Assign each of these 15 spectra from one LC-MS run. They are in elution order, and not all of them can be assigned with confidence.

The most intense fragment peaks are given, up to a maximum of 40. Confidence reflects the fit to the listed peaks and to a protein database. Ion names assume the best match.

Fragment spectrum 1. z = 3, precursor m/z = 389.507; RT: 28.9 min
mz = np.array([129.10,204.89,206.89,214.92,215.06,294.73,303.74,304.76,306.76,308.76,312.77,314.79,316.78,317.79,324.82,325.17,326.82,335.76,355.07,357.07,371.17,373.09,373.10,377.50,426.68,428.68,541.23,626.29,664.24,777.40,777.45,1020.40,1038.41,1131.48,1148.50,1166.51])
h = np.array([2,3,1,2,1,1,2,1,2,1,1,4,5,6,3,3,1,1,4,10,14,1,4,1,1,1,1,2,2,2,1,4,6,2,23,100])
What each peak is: none made
What it could be: unknown

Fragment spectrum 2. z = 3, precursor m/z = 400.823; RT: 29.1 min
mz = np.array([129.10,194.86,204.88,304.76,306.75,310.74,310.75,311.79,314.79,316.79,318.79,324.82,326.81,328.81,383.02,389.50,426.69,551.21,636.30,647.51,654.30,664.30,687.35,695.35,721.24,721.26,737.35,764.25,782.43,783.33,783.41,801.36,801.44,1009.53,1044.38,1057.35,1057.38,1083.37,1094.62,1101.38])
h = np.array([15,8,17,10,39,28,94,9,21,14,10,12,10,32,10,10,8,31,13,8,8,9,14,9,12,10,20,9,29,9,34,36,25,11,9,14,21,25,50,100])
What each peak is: none made
What it could be: no reliable match

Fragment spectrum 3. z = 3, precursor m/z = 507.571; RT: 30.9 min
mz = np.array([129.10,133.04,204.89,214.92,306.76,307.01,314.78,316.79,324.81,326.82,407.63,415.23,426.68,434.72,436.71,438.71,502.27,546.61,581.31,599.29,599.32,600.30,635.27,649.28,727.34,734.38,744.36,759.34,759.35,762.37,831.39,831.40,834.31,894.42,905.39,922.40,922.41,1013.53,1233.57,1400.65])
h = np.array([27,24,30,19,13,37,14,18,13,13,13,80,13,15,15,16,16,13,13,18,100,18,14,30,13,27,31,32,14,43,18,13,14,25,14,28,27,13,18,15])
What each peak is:
- 415.23: y4
- 502.27: y5
- 599.32: y6
- 759.34: y7
- 436.71: y8 2+
- 1233.57: y11
- 649.28: b5
- 762.37: b6
- 922.40: b7
- 129.10: y1-H2O
- 581.31: y6-H2O
- 744.36: b6-H2O
- 133.04: imm C(cam)
What it could be:
1. C(+71.04)LHHSIC(+57.02)PSPGNK, moderate, 70%

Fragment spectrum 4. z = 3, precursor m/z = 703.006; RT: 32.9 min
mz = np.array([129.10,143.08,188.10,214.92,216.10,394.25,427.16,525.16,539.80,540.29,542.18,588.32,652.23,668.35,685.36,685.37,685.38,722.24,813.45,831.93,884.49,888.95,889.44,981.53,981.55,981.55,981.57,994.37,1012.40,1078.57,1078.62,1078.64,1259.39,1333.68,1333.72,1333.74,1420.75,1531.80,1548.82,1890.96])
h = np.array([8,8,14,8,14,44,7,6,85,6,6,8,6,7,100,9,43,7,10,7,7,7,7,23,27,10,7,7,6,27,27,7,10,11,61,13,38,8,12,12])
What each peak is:
- 588.32: y5
- 685.37: y6
- 813.45: y7
- 884.49: y8
- 981.55: y9
- 1078.62: y10
- 539.80: y10 2+
- 1333.72: y13
- 1420.75: y14
- 1548.82: y15
- 831.93: y16 2+
- 888.95: y17 2+
- 216.10: b2
- 668.35: y6-NH3
- 1531.80: y15-NH3
- 427.16: b4-H2O
- 542.18: b5-NH3
- 1012.40: b10-NH3
- 188.10: a2
- 394.25: PPAK internal
What it could be:
1. NTN(+0.98)NNQSPSAPPAKPPSTQR, moderate, 75%
2. NTNN(+0.98)NQSPSAPPAKPPSTQR, very low, 20%
The doubt is over which residue is modified.

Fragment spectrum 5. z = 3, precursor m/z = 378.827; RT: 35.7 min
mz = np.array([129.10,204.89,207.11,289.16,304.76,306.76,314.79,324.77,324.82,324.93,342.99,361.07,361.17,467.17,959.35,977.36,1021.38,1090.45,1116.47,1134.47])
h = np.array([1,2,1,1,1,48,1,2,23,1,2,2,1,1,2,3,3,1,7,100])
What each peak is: none made
What it could be: no reliable match

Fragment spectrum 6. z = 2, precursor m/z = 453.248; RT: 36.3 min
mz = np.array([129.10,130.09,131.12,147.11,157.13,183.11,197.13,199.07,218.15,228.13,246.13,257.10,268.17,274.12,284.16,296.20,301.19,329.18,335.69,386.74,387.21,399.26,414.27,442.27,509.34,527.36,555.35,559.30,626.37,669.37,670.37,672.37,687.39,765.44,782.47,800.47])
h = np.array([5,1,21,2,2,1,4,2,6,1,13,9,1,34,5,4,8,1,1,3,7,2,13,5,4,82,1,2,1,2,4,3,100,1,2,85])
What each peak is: none made
What it could be: unidentified

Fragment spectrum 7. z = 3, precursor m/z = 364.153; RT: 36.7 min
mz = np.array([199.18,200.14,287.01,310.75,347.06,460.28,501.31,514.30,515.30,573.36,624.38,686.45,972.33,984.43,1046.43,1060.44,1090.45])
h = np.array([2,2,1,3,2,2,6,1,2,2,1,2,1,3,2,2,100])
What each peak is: none made
What it could be: none found

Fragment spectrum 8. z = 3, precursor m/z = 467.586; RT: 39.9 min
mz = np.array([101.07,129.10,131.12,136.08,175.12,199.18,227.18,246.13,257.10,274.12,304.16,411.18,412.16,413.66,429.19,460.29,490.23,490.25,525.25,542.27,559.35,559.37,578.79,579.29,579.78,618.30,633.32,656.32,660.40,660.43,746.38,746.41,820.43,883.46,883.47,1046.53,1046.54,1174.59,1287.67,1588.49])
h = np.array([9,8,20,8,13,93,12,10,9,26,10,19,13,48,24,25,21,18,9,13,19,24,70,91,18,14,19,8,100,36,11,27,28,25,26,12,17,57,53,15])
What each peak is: none made
What it could be: no peptide assigned

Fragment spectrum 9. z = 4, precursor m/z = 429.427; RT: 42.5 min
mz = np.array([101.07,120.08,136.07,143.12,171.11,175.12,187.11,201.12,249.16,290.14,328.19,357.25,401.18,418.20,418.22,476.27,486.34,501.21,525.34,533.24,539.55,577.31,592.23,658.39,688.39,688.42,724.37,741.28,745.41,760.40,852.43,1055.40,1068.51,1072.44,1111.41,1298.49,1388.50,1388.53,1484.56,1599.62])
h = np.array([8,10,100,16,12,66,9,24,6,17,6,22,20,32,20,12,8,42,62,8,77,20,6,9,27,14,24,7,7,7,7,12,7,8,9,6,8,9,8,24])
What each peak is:
- 175.12: y1
- 290.14: y2
- 418.20: y3
- 533.24: y4
- 328.19: b3
- 401.18: y3-NH3
- 187.11: a2
- 101.07: imm Q
- 136.07: imm Y
What it could be:
1. VDLYNPEGQQDQDR with a calcium ion in place of two protons (+37.947 Da) (unlocalised), low, 40%

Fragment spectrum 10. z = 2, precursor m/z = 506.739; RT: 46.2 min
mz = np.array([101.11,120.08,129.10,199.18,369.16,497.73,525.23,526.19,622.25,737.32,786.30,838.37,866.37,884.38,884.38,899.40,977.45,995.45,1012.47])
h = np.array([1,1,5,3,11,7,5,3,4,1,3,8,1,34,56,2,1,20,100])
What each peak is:
- 786.30: y6
- 899.40: y7
- 622.25: b5
- 866.37: b7
- 129.10: y1-H2O
- 199.18: a2
- 838.37: a7
- 497.73: precursor-H2O 2+
- 1012.47: precursor
- 101.11: imm K
- 120.08: imm F
What it could be:
1. LLNENPFK + a calcium ion in place of two protons (+37.947 Da) (site open), low, 40%

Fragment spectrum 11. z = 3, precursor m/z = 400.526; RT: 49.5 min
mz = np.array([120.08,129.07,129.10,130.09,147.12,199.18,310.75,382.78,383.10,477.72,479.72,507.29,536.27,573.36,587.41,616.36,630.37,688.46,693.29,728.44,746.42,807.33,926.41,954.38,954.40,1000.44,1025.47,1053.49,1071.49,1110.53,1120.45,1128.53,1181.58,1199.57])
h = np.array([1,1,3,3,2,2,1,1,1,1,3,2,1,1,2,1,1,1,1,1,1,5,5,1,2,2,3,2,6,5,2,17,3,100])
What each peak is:
- 147.12: y1
- 507.29: y4
- 479.72: y8 2+
- 1071.49: y9
- 1128.53: y10
- 129.07: b2
- 693.29: b7
- 807.33: b8
- 954.40: b9
- 129.10: y1-H2O
- 130.09: y1-NH3
- 1053.49: y9-H2O
- 1110.53: y10-H2O
- 926.41: a9
- 1199.57: precursor
- 120.08: imm F
What it could be:
1. AGIALNDNFVK with a calcium ion in place of two protons (+37.947 Da) (unlocalised), high, 90%

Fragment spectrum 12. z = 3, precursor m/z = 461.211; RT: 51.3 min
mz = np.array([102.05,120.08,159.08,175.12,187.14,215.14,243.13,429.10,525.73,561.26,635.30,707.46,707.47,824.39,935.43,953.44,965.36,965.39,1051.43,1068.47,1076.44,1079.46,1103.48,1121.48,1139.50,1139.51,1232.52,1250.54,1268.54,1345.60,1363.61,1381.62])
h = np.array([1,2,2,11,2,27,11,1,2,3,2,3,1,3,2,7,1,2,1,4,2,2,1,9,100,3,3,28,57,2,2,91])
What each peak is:
- 175.12: y1
- 953.44: y8
- 1068.47: y9
- 1139.50: y10
- 1268.54: y11
- 243.13: b2
- 965.39: b9
- 935.43: y8-H2O
- 1051.43: y9-NH3
- 525.73: y9-H2O 2+
- 1250.54: y11-H2O
- 215.14: a2
- 1381.62: precursor
- 102.05: imm E
What it could be:
1. LEADEVAAQLER with a calcium ion in place of two protons (+37.947 Da) (unlocalised), high, 90%

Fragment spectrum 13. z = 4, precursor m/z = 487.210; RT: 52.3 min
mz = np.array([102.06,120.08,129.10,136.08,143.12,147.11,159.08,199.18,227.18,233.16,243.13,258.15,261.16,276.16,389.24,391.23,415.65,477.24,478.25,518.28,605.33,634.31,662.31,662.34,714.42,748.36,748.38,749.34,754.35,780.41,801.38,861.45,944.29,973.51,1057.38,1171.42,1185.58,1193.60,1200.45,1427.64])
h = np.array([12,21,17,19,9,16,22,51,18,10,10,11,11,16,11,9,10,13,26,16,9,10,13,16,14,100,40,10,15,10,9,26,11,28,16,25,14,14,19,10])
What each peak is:
- 147.11: y1
- 276.16: y2
- 518.28: y4
- 662.34: y6
- 1427.64: y13
- 944.29: b10
- 1057.38: b11
- 1171.42: b12
- 129.10: y1-H2O
- 159.08: a2
- 102.06: imm E
What it could be:
1. DAASSSSEGNLNLGSLEEK, carrying a calcium ion in place of two protons (+37.947 Da) at an undetermined site, low, 40%

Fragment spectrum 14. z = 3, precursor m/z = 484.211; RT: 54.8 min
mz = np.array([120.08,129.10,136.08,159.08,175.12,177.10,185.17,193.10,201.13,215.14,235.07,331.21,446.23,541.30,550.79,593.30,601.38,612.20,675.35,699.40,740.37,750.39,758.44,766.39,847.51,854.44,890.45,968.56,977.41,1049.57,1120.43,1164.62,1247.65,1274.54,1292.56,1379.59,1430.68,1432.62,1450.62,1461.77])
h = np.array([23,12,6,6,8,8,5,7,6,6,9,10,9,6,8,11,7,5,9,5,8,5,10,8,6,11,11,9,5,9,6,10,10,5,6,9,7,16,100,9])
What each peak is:
- 175.12: y1
- 331.21: y3
- 446.23: y4
- 593.30: y5
- 740.37: y6
- 1292.56: y11
- 1379.59: y12
- 159.08: b2
- 612.20: b6
- 1120.43: b10
- 1274.54: y11-H2O
- 1450.62: precursor
- 120.08: imm F
What it could be:
1. ASNTAEVFFDGVR with a calcium ion in place of two protons (+37.947 Da); the site is not settled, high, 90%

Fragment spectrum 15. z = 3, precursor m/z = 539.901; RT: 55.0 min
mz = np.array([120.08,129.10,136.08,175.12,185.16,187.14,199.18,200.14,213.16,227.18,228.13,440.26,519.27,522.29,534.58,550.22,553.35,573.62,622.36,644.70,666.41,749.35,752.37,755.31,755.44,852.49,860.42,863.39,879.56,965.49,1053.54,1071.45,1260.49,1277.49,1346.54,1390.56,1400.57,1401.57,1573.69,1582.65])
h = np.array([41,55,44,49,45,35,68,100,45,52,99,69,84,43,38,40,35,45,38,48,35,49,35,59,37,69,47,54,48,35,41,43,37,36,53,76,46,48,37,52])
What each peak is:
- 175.12: y1
- 519.27: y4
- 749.35: y6
- 863.39: y7
- 1277.49: y10
- 1390.56: y11
- 228.13: b2
- 755.31: b6
- 1260.49: y10-NH3
- 200.14: a2
- 120.08: imm F
What it could be:
1. NLLFNDNTEC(+57.02)LAR with a calcium ion in place of two protons (+37.947 Da) (unlocalised), high, 90%

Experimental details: Species in the dataset: Pan troglodytes and Pongo pygmaeus. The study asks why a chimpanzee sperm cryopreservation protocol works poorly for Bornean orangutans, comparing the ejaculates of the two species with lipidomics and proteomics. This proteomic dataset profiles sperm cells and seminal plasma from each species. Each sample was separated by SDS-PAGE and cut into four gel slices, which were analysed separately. Recorded for this sample: material: sperm cells. Proteins were subjected to digestion with trypsin. The data come from Orbitrap Fusion.